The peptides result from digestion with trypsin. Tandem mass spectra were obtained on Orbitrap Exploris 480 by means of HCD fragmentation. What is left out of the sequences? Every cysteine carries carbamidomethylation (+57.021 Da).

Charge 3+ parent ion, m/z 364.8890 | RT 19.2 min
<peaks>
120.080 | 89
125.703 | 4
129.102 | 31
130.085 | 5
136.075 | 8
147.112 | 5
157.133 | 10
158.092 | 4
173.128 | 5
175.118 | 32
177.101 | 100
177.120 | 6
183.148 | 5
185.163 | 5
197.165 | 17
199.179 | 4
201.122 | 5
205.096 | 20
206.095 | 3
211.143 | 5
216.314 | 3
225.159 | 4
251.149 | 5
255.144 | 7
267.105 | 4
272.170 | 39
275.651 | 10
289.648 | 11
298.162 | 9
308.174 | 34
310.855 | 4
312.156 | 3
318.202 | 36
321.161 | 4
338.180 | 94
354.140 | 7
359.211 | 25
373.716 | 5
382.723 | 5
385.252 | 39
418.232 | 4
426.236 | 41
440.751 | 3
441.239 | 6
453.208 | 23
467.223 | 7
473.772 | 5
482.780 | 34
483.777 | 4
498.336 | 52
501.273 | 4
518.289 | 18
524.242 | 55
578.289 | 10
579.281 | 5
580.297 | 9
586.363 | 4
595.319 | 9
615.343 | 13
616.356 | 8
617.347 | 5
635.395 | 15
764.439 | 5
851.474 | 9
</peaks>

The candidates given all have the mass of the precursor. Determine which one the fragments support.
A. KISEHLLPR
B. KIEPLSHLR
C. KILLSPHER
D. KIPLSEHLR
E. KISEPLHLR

A
Count of matched b and y ions: 13 for A, 4 for B, 4 for C, 4 for D and 8 for E.

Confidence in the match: near certain, 99%
Peak assignments:
158.092	y1-NH3
175.118	y1
225.159	b2-NH3
255.144	y2-NH3
272.170	y2
289.648	b5-NH3++
298.162	b5++
318.202	y5++
354.140	int SEH
359.211	prec-NH3+++
373.716	y6-H2O++
382.723	y6++
385.252	y3
426.236	y7++
441.239	b4-NH3
467.223	int ISEH
473.772	y8-H2O++
482.780	y8++
498.336	y4
578.289	b5-NH3
595.319	b5
635.395	y5
764.439	y6
851.474	y7